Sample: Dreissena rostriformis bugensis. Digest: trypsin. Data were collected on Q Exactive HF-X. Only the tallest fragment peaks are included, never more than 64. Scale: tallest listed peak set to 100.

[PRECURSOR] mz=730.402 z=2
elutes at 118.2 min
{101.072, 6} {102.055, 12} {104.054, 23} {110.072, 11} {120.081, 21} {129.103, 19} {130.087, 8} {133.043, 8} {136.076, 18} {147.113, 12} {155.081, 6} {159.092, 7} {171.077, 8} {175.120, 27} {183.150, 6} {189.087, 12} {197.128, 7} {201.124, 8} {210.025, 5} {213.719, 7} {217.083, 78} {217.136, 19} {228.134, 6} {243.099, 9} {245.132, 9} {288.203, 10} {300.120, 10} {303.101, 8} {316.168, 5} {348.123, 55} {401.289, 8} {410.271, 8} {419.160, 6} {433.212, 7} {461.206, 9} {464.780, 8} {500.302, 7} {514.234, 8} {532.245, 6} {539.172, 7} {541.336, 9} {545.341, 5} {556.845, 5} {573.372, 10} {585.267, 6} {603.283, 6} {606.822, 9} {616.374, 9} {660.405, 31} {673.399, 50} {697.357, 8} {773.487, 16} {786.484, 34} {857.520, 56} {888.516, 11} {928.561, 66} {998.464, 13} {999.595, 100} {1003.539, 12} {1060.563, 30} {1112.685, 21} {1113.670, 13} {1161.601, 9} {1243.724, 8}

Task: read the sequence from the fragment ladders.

For the precursor at m/z 730.402 in charge state 2+, the neutral mass is 1458.789 Da.

Take water plus a proton (19.018) as the start and read the y series from the C-terminus:
y1 175.120: +156.102 = R
y ion 545.341: +370.221 = an open gap
y ion 616.374: +71.033 = A
y ion 673.399: +57.025 = G
y ion 786.484: +113.085 = L/I
y ion 857.520: +71.036 = A
y ion 928.561: +71.041 = A
y ion 999.595: +71.034 = A
y ion 1112.685: +113.090 = L/I
y ion 1243.724: +131.039 = M
Last y ion to MH+: 216.07 = maybe D + T, or E + S; order not shown

b ladder, starting at 1.007 for a proton, read from the N-terminus:
b2 217.083: +216.076 = maybe D + T, or E + S; order not shown
b3 348.123: +131.040 = M
b4 461.206: +113.083 = L/I
b5 532.245: +71.039 = A
b6 603.283: +71.038 = A

Together the steps give [216.076]MLAAALGA[370.221]R, with each open stretch written as its mass. Leu and Ile weigh the same, so both are written L.

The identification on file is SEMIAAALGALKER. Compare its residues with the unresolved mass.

SE accounts for the 216.076 gap (calc. 216.075).
LKE accounts for the 370.221 gap (calc. 370.222).
Calculated mass 1458.786 Da; observed 1458.789 Da.

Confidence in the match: high, 99%
Ion assignments: E immonium at 102.055, M immonium at 104.054, y1 at 175.120, a2 at 189.087, b2 at 217.083, internal-MI-28 at 217.136, internal-MI at 245.132, internal-MIA at 316.168, b3 at 348.123, a4 at 433.212, b4 at 461.206, y9^2 at 464.780, y10^2 at 500.302, b5-18 at 514.234, b5 at 532.245, y4 at 545.341, y11^2 at 556.845, b6-18 at 585.267, b6 at 603.283, y5 at 616.374, y6 at 673.399, y7 at 786.484, y8 at 857.520, y9 at 928.561, y10 at 999.595, y11 at 1112.685, y12 at 1243.724